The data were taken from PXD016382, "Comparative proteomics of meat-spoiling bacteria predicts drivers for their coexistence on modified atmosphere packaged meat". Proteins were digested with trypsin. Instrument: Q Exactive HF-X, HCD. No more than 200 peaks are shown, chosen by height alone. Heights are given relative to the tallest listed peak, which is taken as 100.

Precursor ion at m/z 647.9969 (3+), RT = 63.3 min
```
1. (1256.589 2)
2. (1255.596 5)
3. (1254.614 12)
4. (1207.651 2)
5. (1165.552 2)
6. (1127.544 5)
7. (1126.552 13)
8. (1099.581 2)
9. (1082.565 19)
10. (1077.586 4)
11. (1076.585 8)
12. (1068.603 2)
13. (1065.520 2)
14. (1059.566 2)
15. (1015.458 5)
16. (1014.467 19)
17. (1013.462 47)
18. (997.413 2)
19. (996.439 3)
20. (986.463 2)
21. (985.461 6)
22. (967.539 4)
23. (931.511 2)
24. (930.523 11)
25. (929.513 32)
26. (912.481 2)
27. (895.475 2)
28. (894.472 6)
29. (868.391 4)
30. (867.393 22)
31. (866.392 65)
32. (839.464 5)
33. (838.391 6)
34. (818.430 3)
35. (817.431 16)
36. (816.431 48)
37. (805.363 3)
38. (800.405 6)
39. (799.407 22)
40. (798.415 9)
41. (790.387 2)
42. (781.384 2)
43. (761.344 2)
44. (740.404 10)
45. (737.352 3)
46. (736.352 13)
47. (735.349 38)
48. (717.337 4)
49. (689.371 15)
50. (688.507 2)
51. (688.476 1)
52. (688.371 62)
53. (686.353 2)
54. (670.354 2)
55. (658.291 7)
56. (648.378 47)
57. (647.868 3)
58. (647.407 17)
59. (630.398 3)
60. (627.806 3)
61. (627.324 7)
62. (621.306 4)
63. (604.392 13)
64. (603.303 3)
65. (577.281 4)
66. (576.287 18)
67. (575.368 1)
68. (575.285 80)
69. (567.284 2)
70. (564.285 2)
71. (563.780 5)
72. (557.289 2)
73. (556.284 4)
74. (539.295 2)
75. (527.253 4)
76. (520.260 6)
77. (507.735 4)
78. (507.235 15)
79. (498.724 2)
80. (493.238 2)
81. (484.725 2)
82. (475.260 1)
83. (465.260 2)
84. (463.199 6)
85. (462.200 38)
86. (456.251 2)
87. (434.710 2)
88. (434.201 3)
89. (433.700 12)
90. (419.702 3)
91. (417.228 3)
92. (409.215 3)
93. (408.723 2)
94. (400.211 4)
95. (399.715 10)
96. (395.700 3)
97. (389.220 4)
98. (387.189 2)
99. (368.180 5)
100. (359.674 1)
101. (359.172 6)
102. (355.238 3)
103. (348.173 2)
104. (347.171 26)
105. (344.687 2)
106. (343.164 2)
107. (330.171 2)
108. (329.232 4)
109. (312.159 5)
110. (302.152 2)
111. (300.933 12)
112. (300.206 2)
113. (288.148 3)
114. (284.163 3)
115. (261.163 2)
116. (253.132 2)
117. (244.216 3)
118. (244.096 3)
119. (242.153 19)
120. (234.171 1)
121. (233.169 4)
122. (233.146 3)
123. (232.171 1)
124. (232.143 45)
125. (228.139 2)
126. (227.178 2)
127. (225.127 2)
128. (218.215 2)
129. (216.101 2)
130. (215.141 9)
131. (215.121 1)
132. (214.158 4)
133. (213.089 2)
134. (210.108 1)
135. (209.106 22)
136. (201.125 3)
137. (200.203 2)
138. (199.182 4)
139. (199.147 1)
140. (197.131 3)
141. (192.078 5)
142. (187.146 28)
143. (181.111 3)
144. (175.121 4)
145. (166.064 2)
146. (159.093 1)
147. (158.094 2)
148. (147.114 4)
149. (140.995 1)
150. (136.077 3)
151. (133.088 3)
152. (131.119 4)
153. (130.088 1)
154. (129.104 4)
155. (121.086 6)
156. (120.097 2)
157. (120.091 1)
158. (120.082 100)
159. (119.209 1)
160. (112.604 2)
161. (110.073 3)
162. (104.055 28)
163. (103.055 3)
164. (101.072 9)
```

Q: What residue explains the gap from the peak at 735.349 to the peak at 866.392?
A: gap=131.043; residue=methionine (M); residue mass=131.040

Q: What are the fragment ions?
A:
175.12  y1 +R
232.14  y2 +G
347.17  y3 +D
462.20  y4 +D
575.29  y5 +L
288.15  y5 2+
688.37  y6 +I
344.69  y6 2+
816.43  y7 +Q
408.72  y7 2+
929.51  y8 +L
465.26  y8 2+
1076.59  y9 +F
209.11  b2 +AH
520.26  b5 +PDV
621.31  b6 +T
735.35  b7 +N
368.18  b7 2+
866.39  b8 +M
433.70  b8 2+
1013.46  b9 +F
507.24  b9 2+
1126.55  b10 +L
563.78  b10 2+
1254.61  b11 +Q
627.81  b11 2+
158.09  y1-NH3
670.35  y6-H2O
798.42  y7-H2O
799.41  y7-NH3
399.72  y7-H2O 2+
912.48  y8-NH3
1059.57  y9-NH3
302.15  b6-H2O 2+
717.34  b7-H2O
359.17  b7-H2O 2+
996.44  b9-NH3
498.72  b9-NH3 2+
181.11  a2
985.46  a9
199.18  internal-IL-CO
201.13  internal-VT
213.09  internal-PD
214.16  internal-LQ-CO
216.10  internal-TN
227.18  internal-IL
233.17  internal-FL-CO
242.15  internal-LQ
261.16  internal-FL
312.16  internal-PDV
355.24  internal-LQI
389.22  internal-FLQ
527.25  internal-PDVTN
658.29  internal-PDVTNM
101.07  imm Q
104.06  imm M
110.07  imm H
120.08  imm F
121.09  imm F iso1
210.11  b2 iso1
233.15  y2 iso1
234.17  internal-FL-CO iso1
348.17  y3 iso1
359.67  b7-H2O 2+ iso1
434.20  b8 2+ iso1
463.20  y4 iso1
507.74  b9 2+ iso1
564.29  b10 2+ iso1
576.29  y5 iso1
689.37  y6 iso1
736.35  b7 iso1
737.35  b7 iso2
800.41  y7-NH3 iso1
817.43  y7 iso1
818.43  y7 iso2
867.39  b8 iso1
868.39  b8 iso2
930.52  y8 iso1
986.46  a9 iso1
1014.47  b9 iso1
1077.59  y9 iso1

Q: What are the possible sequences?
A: AHPDVTNMFLQILDDGR
Conf.: firm
Probable second peptide in the scan: TLDQVIAFFDK (2+), giving y1 147.11, b2 215.14, b3 330.17, y3 409.22, y4 556.28, y5 627.32, y6 740.40, y8 967.54, y9 1082.57